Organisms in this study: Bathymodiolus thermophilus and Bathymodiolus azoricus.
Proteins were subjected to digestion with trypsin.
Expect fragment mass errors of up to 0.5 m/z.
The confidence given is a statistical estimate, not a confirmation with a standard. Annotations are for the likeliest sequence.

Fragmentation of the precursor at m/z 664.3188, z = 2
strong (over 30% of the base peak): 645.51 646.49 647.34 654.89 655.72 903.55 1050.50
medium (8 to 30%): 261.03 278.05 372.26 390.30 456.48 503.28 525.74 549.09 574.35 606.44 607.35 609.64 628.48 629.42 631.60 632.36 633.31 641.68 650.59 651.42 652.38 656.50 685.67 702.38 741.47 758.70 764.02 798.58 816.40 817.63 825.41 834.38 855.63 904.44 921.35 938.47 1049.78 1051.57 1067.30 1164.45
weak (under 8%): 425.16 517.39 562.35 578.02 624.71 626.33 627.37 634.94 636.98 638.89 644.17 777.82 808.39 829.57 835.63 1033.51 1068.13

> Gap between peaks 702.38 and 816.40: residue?
Peak-to-peak difference 114.02; matches asparagine (N), residue mass 114.04.

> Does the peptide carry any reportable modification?
Nope.

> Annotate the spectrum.
m/z 261.03: b(2)-NH3 or y(2)
m/z 278.05: b(2)
m/z 390.30: y(3)
m/z 425.16: b(3)
m/z 503.28: y(4)
m/z 525.74: y(9)++
m/z 574.35: y(5)
m/z 626.33: b(5)
m/z 655.72: precursor-H2O++
m/z 702.38: y(6)
m/z 808.39: b(7)-NH3
m/z 816.40: y(7)
m/z 825.41: b(7)
m/z 903.55: y(8)
m/z 904.44: y(8) 13C
m/z 921.35: b(8)-NH3
m/z 938.47: b(8)
m/z 1033.51: y(9)-NH3
m/z 1050.50: y(9)
m/z 1051.57: y(9) 13C
m/z 1164.45: b(10)-NH3 or y(10)

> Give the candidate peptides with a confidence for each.
1. YNFSNQALENK (very high, 99%)